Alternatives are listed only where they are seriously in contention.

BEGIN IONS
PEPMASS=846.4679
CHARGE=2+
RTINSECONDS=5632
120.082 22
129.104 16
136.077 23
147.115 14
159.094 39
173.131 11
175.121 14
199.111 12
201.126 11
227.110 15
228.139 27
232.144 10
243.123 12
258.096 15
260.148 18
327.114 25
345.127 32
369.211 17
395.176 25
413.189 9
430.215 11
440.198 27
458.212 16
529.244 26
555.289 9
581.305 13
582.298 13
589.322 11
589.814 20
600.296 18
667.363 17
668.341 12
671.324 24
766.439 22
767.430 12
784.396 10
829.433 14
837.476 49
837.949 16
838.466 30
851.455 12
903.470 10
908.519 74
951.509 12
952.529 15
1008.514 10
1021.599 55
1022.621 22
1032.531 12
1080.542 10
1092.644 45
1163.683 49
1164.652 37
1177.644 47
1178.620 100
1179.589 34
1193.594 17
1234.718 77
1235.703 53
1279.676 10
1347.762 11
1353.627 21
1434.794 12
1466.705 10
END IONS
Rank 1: C(+57.02)PSIAAAIAAVNALHGR
Probability correct: 99%
Competing matches: none
Modifications: carbamidomethylation on C1; Monoisotopic mass: 1690.8937 Da; Mass error: +16.3 ppm; Backbone bonds with an ion: 12 of 16; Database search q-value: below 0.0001; Taxon: Homo sapiens; Order not shown by the fragments: C1-P2, N12-H15
Peak identities:
- internal SI-CO, 173.131
- y_1+, 175.121
- internal SI, 201.126
- y_2+, 232.144
- b_2+, 258.096
- b_3-H2O+, 327.114
- b_3+, 345.127
- a_4+, 430.215
- b_4-H2O+, 440.198
- b_4+, 458.212
- b_5+, 529.244
- b_6+, 600.296
- y_6+, 667.363
- b_7+, 671.324
- y_7+, 766.439
- b_8+, 784.396
- y_8+, 837.476
- precursor-NH3++, 837.949
- y_9+, 908.519
- y_10+, 1021.599
- y_11+, 1092.644
- y_12+, 1163.683
- b_13-NH3+, 1193.594
- y_13+, 1234.718
- y_14+, 1347.762
- y_15+, 1434.794

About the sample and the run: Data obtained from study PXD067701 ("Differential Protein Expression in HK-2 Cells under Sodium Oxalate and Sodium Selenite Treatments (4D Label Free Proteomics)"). Organism of origin: Homo sapiens. Digestion of the proteins employed trypsin. Instrument and fragmentation method: Q Exactive, HCD.